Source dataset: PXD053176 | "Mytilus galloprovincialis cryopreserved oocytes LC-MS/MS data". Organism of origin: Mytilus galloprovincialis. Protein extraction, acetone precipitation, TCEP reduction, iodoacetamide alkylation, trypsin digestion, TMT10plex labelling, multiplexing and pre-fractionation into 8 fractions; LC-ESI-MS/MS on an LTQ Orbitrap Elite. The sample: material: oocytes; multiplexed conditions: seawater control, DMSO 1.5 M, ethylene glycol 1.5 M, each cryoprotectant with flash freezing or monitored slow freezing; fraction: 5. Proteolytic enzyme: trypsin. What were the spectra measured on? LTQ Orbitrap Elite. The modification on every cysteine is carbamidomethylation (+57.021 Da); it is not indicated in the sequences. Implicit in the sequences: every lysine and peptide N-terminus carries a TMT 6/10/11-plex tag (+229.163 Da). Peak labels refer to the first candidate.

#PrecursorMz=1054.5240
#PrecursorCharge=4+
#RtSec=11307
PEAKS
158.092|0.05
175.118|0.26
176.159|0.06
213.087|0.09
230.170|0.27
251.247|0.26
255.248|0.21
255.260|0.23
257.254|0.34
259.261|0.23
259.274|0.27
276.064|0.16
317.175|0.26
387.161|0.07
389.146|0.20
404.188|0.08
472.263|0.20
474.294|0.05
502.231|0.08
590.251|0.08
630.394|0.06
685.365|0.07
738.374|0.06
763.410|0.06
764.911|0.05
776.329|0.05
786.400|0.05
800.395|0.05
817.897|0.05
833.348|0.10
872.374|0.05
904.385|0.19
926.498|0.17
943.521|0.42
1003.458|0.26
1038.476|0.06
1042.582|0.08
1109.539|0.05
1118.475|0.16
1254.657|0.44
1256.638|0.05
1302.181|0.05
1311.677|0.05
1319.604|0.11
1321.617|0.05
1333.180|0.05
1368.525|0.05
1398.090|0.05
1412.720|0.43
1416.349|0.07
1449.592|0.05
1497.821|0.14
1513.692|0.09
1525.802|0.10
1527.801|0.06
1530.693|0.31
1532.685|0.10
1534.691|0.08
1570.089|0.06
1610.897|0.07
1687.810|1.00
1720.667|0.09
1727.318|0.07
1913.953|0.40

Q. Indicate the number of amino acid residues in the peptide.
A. Residues: 33.

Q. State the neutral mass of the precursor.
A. Mass (neutral) 4214.067 Da, computed as (m/z − 1.00728) × 4.

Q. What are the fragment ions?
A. y1 +R 175.118 | y3 +ND 404.188 | y5 +GE 590.251 | y6 +W 776.329 | y7 +G 833.348 | y8 +A 904.385 | y9 +V 1003.458 | y9++ 502.231 | y10 +D 1118.475 | y11++ +K 738.374 | y13 +PD 1687.810 | y16++ +WSD 1038.476 | b2 +IM 474.294 | b3 +R 630.394 | b6 +PTD 943.521 | b6++ 472.263 | b7 +V 1042.582 | b9 +PD 1254.657 | b11 +TG 1412.720 | b12 +L 1525.802 | b12++ 763.410 | b15 +LCD 1913.953 | y1-NH3 158.092 | y3-NH3 387.161 | b6-NH3 926.498 | a12 1497.821 | int(PD) 213.087 | int(CD) 276.064 | int(LCD) 389.146 | int(DPDK) 685.365 | intact tag 230.170

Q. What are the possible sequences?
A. IMRPTDVPDTGLLCDLLWSDPDKDVAGWGENDR (0.99)